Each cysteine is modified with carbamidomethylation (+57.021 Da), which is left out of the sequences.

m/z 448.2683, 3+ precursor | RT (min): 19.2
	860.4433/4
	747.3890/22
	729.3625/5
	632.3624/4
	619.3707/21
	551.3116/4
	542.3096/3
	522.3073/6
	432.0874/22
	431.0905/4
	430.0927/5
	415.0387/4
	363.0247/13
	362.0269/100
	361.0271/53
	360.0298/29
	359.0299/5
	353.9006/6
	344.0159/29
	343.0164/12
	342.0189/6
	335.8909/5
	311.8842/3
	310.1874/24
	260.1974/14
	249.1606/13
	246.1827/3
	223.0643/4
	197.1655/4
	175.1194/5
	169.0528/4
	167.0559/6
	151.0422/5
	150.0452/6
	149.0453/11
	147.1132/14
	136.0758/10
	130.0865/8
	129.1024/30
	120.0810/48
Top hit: KIIKEEINDIK (very likely)
Formula: C60H107N15O19 | Mass error: -2.7 ppm | Intensity explained: 13% | Bond coverage: 4 of 10 | From protein: Cyclic GMP-AMP synthase (CGAS, Q8N884) | Species: Homo sapiens | Measured neutral mass: 1341.783 Da | Residues the ladder does not order: K1-I2, I3-K4, E5-D9
Annotated peaks: 147.1132: y1; 260.1974: y2; 860.4433: y7; 551.3116: y9 2+; 542.3096: b9 2+; 129.1024: y1-H2O; 130.0865: y1-NH3

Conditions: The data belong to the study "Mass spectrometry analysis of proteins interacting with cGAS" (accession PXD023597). Sample from Homo sapiens. Experimental condition: strain: HEK293A; material: cell lysate immunoprecipitate; extract: S-protein agarose pull-down, SDS-PAGE gel slices, trypsin digest. Protease: trypsin. Instrument: LTQ Orbitrap Elite, HCD.